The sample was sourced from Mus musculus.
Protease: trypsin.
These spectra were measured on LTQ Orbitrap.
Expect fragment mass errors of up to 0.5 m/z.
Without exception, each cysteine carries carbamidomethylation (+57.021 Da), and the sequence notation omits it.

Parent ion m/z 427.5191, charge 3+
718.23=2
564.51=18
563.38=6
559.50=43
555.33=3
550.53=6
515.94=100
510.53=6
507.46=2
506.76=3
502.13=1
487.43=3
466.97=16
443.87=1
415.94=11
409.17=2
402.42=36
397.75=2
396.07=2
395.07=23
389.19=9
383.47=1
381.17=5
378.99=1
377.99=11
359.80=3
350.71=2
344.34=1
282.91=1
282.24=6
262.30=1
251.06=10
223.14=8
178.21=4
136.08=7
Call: YSGSRS(+79.97)PGFSR
Estimated confidence: moderate
Could also be: YSGS(+79.97)RSPGFSR (very weak)
The peaks do not settle the modification site.
Source protein: Serine/threonine-protein kinase DCLK2 (Dclk2, Q6PGN3)
Organism: Mus musculus
Observed mass: 1279.535 Da
What each peak is for the leading candidate:
718.23=2 "b6"
564.51=18 "n/a"
563.38=6 "y5"
559.50=43 "y10^2+"
555.33=3 "n/a"
550.53=6 "n/a"
515.94=100 "y9^2+"
510.53=6 "n/a"
507.46=2 "n/a"
506.76=3 "y9-H2O^2+"
502.13=1 "n/a"
487.43=3 "y8^2+"
466.97=16 "y9-H3PO4^2+"
443.87=1 "n/a"
415.94=11 "n/a"
409.17=2 "n/a"
402.42=36 "n/a"
397.75=2 "n/a"
396.07=2 "n/a"
395.07=23 "n/a"
389.19=9 "n/a"
383.47=1 "n/a"
381.17=5 "n/a"
378.99=1 "n/a"
377.99=11 "n/a"
359.80=3 "n/a"
350.71=2 "n/a"
344.34=1 "n/a"
282.91=1 "n/a"
282.24=6 "y5^2+"
262.30=1 "n/a"
251.06=10 "b2"
223.14=8 "a2"
178.21=4 "n/a"
136.08=7 "n/a"